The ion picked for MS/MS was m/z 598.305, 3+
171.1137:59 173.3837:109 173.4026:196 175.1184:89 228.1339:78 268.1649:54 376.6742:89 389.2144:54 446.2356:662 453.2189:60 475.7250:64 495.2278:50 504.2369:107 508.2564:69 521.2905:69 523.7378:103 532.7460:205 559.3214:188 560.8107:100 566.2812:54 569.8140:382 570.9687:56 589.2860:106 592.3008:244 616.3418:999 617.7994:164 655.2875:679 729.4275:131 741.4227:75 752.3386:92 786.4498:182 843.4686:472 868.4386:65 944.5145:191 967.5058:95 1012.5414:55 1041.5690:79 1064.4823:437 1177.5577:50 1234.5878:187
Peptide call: ALEHGM[Oxidation]PPTGGLGIGVDR, near certain
Mods: oxidation on M6
Chemical formula: C76H125N23O25S
Share of listed intensity explained: 89%
Cleavages seen: 12 of 17
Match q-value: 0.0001
From protein: Lysine--tRNA ligase (lysS, A0A0D8FV51)
Position in protein: 438-455
Precursor neutral mass: 1791.893 Da
Stretches of unproven order: A1-G5, V16-D17
Matched peaks:
171.1137,internal GL
175.1184,y1
228.1339,internal GGL
376.6742,b7++
389.2144,y3
446.2356,y4
475.7250,b9++
495.2278,b10-H2O++
504.2369,b10++
508.2564,b5
521.2905,y11++
523.7378,b11-H2O++
532.7460,b11++
559.3214,y5
560.8107,y12-H2O++
569.8140,y12++
589.2860,b12++
592.3008,parent-H2O+++
616.3418,y6
617.7994,b13++
655.2875,b6
729.4275,y7
752.3386,b7
786.4498,y8
843.4686,y9
944.5145,y10
1041.5690,y11
1064.4823,b11
1177.5577,b12
1234.5878,b13

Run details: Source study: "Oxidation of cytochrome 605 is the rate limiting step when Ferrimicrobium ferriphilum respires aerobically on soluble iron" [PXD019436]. This one is from Ferrimicrobium acidiphilum DSM 19497. Recorded for this sample: run type: fraction series; strain: DSM 19497; material: cells; fraction: basic reverse phase fraction 08. Enzymatic digestion was performed using trypsin. For these measurements the instrument was Orbitrap Fusion and fragmentation was done by HCD.